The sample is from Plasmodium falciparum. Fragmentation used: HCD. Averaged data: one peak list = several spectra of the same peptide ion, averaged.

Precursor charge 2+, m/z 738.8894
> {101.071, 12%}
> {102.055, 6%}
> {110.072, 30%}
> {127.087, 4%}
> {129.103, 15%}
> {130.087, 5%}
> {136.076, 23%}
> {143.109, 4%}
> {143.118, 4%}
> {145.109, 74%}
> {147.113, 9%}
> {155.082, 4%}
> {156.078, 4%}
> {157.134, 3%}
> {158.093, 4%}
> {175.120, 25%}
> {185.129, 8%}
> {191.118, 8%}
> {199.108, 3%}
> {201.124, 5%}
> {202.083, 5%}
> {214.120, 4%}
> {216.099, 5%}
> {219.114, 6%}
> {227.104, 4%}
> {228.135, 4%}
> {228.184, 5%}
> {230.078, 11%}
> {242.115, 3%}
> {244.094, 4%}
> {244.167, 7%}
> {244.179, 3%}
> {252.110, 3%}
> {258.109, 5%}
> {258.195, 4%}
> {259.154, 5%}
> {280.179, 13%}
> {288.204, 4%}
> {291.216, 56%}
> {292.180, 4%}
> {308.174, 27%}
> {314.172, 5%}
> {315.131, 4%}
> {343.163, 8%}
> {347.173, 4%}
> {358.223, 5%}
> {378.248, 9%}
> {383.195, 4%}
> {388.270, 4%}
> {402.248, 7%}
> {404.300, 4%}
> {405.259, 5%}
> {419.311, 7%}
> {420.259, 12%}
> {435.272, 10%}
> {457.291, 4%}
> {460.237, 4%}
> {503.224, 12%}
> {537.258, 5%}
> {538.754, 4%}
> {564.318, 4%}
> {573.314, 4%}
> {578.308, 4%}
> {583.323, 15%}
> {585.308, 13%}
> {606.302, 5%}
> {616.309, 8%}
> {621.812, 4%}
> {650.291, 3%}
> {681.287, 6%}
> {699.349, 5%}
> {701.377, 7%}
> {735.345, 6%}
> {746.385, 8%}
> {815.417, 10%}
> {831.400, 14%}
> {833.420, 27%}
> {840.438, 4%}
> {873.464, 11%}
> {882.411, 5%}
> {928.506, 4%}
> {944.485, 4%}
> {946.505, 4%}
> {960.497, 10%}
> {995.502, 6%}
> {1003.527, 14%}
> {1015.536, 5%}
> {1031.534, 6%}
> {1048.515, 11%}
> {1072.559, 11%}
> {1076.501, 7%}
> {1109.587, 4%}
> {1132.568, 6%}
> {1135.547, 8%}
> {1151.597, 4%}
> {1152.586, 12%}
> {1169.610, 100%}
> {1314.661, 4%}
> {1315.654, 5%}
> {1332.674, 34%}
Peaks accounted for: 102.055: Imm-E, 110.072: Imm-H, 136.076: Imm-Y, 145.109: tag ion, 158.093: y1-NH3, 175.120: y1, 242.115: int PGS, 280.179: a1, 288.204: y2, 308.174: b1, 435.272: y3, 564.318: y4, 585.308: y10^2, 606.302: int PGSINH, 701.377: y5, 815.417: y6, 928.506: y7, 1015.536: y8, 1072.559: y9, 1151.597: y10-H2O, 1152.586: y10-NH3, 1169.610: y10
Peptide candidates: {"[+144.1021]-YPGSINHEFLR": "firm, 99%"}
Theoretical neutral mass: 1475.7643 Da | Share of listed intensity explained: 41% | Bonds covered: 10 of 10